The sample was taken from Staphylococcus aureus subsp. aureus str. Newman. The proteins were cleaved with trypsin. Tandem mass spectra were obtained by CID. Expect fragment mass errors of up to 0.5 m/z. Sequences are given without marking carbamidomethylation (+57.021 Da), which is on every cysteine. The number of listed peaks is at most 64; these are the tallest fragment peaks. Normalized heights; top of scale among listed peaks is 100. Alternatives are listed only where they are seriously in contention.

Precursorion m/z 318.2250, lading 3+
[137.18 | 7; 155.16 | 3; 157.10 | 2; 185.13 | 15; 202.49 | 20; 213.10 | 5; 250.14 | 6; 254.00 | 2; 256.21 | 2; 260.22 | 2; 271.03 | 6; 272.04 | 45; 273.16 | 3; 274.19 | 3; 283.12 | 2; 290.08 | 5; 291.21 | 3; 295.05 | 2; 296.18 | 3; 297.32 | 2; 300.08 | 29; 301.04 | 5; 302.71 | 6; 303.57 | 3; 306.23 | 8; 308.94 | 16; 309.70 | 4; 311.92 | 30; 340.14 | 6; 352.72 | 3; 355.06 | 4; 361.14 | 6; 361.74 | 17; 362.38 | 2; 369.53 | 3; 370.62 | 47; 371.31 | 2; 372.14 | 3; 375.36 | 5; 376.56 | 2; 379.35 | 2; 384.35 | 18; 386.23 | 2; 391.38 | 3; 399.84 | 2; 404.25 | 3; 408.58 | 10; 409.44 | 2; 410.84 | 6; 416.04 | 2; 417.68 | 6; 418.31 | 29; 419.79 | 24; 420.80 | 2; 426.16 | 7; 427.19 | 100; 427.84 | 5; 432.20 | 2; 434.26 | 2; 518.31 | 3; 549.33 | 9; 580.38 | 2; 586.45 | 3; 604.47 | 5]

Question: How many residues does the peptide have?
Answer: Number of residues: 8.

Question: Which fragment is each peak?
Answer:
y1	155.16
a2	185.13
b2	213.10
y6-H2O++	361.74
y6++	370.62
y3	404.25
y7-H2O++	418.31
y7++	427.19
b5	549.33
y5	604.47

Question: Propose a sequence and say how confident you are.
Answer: VLK(+8.01)AELK(+8.01)K(+8.01) - high, 99%

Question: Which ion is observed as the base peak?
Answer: That peak, m/z 427.19, is y7++: the last 7 residues (LKAELKK), charge 2+.